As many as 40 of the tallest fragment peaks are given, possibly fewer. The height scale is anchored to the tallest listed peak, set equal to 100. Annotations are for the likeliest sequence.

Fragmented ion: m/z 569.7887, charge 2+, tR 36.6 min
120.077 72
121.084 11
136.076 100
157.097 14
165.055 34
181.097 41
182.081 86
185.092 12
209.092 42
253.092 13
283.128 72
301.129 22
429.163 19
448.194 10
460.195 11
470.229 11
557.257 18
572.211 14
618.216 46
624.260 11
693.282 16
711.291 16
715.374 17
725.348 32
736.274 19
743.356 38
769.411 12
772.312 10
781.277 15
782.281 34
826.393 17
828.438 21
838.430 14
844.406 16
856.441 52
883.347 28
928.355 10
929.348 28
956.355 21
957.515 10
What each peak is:
* 182.081 = y1 +Y
* 283.128 = y2 +T
* 185.092 = b2 +SP
* 429.163 = b4 +DE
* 557.257 = b5 +K
* 743.356 = b7 +SV
* 856.441 = b8 +I
* 725.348 = b7-H2O
* 838.430 = b8-H2O
* 157.097 = a2
* 136.076 = imm(Y)
Call: SPDEKSVITY 0.99
PTMs: none | Explained intensity: 42% | Backbone bonds with an ion: 6 of 9 | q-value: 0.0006 | Observed mass: 1137.563 Da | Order taken from the database: S1-P2, D3-E4, S6-V7

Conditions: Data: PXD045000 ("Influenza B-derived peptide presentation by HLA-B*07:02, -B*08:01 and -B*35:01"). Material from Homo sapiens was analysed. Sample conditions: strain: C1R.B*35:01; material: B-lymphoblastoid cells; genotype: transfected with HLA-B*35:01; treatment: uninfected; extract: HLA class I peptides immunopurified with W6/32 antibody; fraction: pool 3. The analysis was done without digesting the sample with a protease. MS used: Q Exactive.